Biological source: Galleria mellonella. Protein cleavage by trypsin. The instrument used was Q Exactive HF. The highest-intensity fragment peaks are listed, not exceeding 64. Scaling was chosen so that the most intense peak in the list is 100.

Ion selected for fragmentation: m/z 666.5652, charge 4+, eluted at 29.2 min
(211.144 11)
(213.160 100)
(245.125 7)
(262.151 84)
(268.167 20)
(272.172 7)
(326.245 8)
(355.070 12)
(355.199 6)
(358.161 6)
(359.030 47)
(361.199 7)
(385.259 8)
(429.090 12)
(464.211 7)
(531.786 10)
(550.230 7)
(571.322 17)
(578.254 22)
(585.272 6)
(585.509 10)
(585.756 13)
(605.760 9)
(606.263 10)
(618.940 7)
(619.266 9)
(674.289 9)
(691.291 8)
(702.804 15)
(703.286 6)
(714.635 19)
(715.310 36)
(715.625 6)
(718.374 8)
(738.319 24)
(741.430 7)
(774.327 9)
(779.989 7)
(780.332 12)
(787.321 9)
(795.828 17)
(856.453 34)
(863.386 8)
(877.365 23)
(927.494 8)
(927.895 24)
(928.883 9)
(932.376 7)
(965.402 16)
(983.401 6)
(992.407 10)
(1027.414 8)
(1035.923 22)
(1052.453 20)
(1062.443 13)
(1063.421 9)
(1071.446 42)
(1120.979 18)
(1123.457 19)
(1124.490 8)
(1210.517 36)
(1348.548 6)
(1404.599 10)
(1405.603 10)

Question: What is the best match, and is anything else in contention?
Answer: VILPVASETYDAGHSASSYHNSDSR - very strong

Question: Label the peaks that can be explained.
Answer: 262.151 [y2]; 464.211 [y4]; 578.254 [y5]; 715.310 [y6]; 358.161 [y6++]; 965.402 [y8]; 1052.453 [y9]; 1210.517 [y11]; 605.760 [y11++]; 674.289 [y12++]; 1404.599 [y13]; 702.804 [y13++]; 738.319 [y14++]; 795.828 [y15++]; 877.365 [y16++]; 927.895 [y17++]; 992.407 [y18++]; 1035.923 [y19++]; 1071.446 [y20++]; 714.635 [y20+++]; 1120.979 [y21++]; 213.160 [b2]; 326.245 [b3]; 245.125 [y2-NH3]; 787.321 [y15-NH3++]; 983.401 [y18-H2O++]; 1027.414 [y19-NH3++]; 1062.443 [y20-H2O++]; 718.374 [b14-H2O++]; 211.144 [internal LP]; 268.167 [internal PVA]; 355.199 [internal PVAS]; 606.263 [y11++ 13C]; 1405.603 [y13 13C]

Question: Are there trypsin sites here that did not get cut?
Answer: No missed sites.